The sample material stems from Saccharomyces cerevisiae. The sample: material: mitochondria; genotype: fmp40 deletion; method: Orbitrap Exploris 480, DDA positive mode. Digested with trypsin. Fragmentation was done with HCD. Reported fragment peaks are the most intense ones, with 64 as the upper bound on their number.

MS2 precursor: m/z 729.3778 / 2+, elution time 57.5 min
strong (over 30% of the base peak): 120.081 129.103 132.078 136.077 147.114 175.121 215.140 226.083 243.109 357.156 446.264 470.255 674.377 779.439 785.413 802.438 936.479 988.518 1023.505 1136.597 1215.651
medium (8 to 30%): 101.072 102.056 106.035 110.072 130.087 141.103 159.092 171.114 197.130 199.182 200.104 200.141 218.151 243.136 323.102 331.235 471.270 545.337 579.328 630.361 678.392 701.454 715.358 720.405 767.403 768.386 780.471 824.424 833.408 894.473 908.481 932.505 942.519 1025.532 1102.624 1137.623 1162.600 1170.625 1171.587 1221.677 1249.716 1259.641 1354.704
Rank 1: NQNLWQEVDLAK - 0.99
Mods: none; Elemental formula: C64H100N18O21; Calculated monoisotopic mass: 1456.7310 Da; Backbone bonds with an ion: 10 of 11; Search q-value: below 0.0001; Protein match: Putative lipoate-protein ligase A (AIM22, P47051); Position in protein: 166-177; Residues the ladder does not order: N1-Q2
Fragment annotation: 101.072 (immonium Q), 102.056 (immonium E), 129.103 (y1-H2O), 130.087 (y1-NH3), 147.114 (y1), 159.092 (immonium W), 200.141 (y2-H2O), 218.151 (y2), 226.083 (b2-NH3), 243.109 (b2), 331.235 (y3), 357.156 (b3), 446.264 (y4), 545.337 (y5), 674.377 (y6), 785.413 (y7-NH3), 802.438 (y7), 988.518 (y8), 1215.651 (y10)